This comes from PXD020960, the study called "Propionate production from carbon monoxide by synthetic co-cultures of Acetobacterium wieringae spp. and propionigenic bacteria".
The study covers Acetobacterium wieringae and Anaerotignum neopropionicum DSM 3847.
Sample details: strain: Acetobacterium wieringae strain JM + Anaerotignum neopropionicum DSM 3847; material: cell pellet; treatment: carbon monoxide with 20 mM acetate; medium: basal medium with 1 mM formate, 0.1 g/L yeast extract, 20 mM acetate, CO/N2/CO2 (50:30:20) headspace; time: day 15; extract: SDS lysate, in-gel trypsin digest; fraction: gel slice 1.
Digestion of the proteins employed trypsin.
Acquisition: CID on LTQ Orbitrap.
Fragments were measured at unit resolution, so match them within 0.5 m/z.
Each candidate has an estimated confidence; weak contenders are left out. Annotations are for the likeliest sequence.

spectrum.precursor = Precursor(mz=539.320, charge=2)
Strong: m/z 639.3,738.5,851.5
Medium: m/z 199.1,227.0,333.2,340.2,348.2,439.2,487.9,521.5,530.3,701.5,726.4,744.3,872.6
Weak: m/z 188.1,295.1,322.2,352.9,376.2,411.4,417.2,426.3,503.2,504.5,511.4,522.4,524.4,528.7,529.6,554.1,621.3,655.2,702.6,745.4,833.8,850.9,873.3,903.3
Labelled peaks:
524.4,y4
639.3,y5 +D
738.5,y6 +V
851.5,y7 +L
426.3,y7++
227.0,b2 +LL
340.2,b3 +L
439.2,b4 +V
655.2,b6 +DT
621.3,y5-H2O
199.1,a2
530.3,p-H2O++
Peptide matches:
#1 LLLVDTTFR (confidence 0.99)
Mods: none
Elemental formula: C50H84N12O14
Calculated mass: 1076.6230 Da
Bonds covered: 5 of 8
Stretches of unproven order: T7-R9